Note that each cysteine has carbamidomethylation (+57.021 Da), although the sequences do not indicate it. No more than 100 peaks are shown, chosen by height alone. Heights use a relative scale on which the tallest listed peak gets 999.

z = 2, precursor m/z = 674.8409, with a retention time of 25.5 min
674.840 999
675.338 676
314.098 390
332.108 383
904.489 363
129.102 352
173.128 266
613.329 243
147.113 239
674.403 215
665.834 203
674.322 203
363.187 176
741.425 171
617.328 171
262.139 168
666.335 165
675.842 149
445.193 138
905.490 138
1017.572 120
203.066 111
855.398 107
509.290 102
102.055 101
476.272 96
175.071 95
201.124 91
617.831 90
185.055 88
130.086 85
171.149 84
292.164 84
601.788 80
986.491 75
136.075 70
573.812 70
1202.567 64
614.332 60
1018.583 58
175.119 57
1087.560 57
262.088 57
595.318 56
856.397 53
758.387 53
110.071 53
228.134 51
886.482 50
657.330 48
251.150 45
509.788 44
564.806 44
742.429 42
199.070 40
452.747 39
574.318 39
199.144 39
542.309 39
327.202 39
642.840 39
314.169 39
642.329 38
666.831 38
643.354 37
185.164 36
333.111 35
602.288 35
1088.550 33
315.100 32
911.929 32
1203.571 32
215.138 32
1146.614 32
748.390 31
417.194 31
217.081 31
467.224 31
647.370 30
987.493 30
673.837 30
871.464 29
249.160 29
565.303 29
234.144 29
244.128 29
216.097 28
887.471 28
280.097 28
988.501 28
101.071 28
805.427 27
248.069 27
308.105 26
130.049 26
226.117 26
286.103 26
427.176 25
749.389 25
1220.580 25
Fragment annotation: 102.055 -> imm. E | 110.071 -> imm. H | 129.102 -> y1-H2O+ | 130.086 -> y1-NH3+ | 136.075 -> imm. Y | 147.113 -> y1+ | 175.071 -> a2+ | 185.055 -> b2-H2O+ | 199.070 -> int. SE-H2O | 203.066 -> b2+ | 215.138 -> int. LT | 217.081 -> int. SE | 244.128 -> y2-H2O+ | 251.150 -> int. HL | 262.139 -> y2+ | 292.164 -> int. YK | 314.098 -> b3-H2O+ | 315.100 -> b3-H2O+ isotope | 332.108 -> b3+ | 333.111 -> b3+ isotope | 363.187 -> y3+ | 417.194 -> a4+ | 445.193 -> b4+ | 452.747 -> y7++ | 467.224 -> int. HLTD | 476.272 -> y4+ | 509.290 -> y8++ | 509.788 -> y8++ isotope | 542.309 -> int. IYKH | 564.806 -> y9-H2O++ | 565.303 -> y9-H2O++ isotope | 573.812 -> y9++ | 574.318 -> y9++ isotope | 595.318 -> y5-H2O+ | 601.788 -> b10++ | 602.288 -> b10++ isotope | 613.329 -> y5+ | 614.332 -> y5+ isotope | 617.328 -> y10++ | 617.831 -> y10++ isotope | 665.834 -> p-H2O++ | 666.335 -> p-H2O++ isotope | 666.831 -> p-H2O++ 2nd isotope | 674.840 -> p++ | 675.338 -> p++ isotope | 675.842 -> p++ 2nd isotope | 741.425 -> y6+ | 742.429 -> y6+ isotope | 855.398 -> b7-H2O+ | 856.397 -> b7-H2O+ isotope | 886.482 -> y7-H2O+ | 904.489 -> y7+ | 905.490 -> y7+ isotope | 986.491 -> b8+ | 987.493 -> b8+ isotope | 988.501 -> b8+ 2nd isotope | 1017.572 -> y8+ | 1018.583 -> y8+ isotope | 1146.614 -> y9+ | 1202.567 -> b10+ | 1203.571 -> b10+ isotope
Best candidate: DSEIYKHLTDK [near certain, 99%]
Monoisotopic mass: 1347.6670 Da | Mass error: +0.1 ppm | Matched intensity: 79% | Bond coverage: 10 of 10 | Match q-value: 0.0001 | Precursor neutral mass: 1347.667 Da

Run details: The peptides result from digestion with trypsin.